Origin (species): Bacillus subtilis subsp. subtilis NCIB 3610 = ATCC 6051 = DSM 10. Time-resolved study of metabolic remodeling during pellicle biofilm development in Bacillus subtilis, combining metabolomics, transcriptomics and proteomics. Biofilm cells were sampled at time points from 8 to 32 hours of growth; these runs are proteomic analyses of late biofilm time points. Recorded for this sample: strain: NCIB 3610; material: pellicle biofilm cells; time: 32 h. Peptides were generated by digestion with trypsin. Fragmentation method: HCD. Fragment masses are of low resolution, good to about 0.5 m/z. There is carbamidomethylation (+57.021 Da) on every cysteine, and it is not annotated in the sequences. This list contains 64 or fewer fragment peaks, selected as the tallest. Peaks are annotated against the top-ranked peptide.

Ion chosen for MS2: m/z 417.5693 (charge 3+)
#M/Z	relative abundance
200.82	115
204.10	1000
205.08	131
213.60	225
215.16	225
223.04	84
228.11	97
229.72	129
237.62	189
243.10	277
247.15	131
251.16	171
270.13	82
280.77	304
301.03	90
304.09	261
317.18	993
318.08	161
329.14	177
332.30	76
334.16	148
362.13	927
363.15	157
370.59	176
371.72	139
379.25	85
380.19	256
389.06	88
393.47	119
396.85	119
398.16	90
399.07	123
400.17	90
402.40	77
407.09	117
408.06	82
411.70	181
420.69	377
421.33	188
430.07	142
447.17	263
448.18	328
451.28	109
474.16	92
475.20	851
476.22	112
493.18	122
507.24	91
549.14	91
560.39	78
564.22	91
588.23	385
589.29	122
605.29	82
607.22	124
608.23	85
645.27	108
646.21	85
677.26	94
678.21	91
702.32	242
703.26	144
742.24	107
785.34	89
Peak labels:
  204.10 y2 +GK
  317.18 y3 +L
  448.18 y4 +M
  645.27 y6 +NT[Dehydrated]
  243.10 b2 +EL
  380.19 b3 +H
  493.18 b4 +L
  247.15 b4(2+)
  402.40 b7(2+) +LNT[Dehydrated]
  362.13 b3-18
  475.20 b4-18
  363.15 b3-18+i
  476.22 b4-18+i
Shortlist:
* ELHLLNT[Dehydrated]MLGK (fair)